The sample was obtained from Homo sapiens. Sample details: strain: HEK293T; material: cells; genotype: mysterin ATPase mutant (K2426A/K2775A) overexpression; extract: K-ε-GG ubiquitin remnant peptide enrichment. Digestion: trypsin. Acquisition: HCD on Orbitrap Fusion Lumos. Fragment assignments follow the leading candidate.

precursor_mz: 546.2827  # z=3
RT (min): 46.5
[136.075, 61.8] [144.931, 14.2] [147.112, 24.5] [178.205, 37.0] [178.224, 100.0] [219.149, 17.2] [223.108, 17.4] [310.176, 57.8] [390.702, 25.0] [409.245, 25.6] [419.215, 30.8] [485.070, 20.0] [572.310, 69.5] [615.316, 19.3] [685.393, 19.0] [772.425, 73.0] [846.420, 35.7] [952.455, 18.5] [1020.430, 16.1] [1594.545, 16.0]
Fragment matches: 147.112 y1+ | 310.176 y2+ | 409.245 y3+ | 572.310 y4+ | 685.393 y5+ | 772.425 y6+ | 615.316 b4+ | 952.455 b7+ | 136.075 Imm-Y
Assignment: SRK(gg)ESYSIYVYK
Conf.: high
Modifications: a diglycine remnant of ubiquitin on K3
Chemical formula: C74H113N19O23
Calculated monoisotopic mass: 1635.8257 Da
Precursor mass error: +0.4 ppm
Share of listed intensity explained: 53%
Bond coverage: 7 of 11
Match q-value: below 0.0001
Observed mass: 1635.826 Da
Residues the ladder does not order: S1-E4, S5-Y6